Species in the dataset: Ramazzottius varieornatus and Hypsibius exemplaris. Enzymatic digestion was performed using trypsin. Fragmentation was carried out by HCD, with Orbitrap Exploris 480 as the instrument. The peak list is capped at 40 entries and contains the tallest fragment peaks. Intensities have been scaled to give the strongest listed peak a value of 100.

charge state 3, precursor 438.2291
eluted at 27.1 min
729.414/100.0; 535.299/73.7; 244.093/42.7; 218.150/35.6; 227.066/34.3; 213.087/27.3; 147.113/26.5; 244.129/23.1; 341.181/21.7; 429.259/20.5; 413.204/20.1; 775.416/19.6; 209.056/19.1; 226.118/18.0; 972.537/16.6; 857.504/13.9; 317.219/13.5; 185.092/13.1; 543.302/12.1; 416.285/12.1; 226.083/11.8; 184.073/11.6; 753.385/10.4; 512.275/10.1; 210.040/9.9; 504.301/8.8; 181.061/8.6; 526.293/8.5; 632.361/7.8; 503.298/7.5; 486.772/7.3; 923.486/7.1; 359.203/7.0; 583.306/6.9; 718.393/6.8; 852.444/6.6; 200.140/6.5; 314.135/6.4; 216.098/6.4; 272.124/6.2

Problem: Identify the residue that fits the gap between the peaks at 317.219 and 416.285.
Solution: A difference of 99.066 is observed; it matches valine (V), residue mass 99.068.

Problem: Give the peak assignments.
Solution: 147.113 y1 +K; 218.150 y2 +A; 317.219 y3 +V; 416.285 y4 +V; 632.361 y6 +SE; 729.414 y7 +P; 857.504 y8 +K; 429.259 y8++; 972.537 y9 +D; 486.772 y9++; 535.299 y10++ +P; 244.093 b2 +DQ; 200.140 y2-H2O; 526.293 y10-H2O++; 226.083 b2-H2O; 227.066 b2-NH3; 216.098 a2; 185.092 internal PS; 213.087 internal PD; 226.118 internal QP; 244.129 internal DK; 314.135 internal PSE; 341.181 internal PDK; 413.204 internal PSEV; 512.275 internal PSEVV; 583.306 internal PSEVVA

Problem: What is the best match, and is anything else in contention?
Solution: DQPDKPSEVVAK (confidence 99%)

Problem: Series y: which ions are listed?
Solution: y1, y2, y3, y4, y6, y7, y8, y9 and y10.

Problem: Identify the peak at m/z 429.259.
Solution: The identity of the m/z 429.259 peak is y8++: the last 8 residues (KPSEVVAK), charge 2+.

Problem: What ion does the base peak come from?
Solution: The annotation at m/z 729.414 is y7, which stands for the last 7 residues (PSEVVAK), charge 1+.

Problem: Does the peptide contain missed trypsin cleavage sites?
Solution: Zero.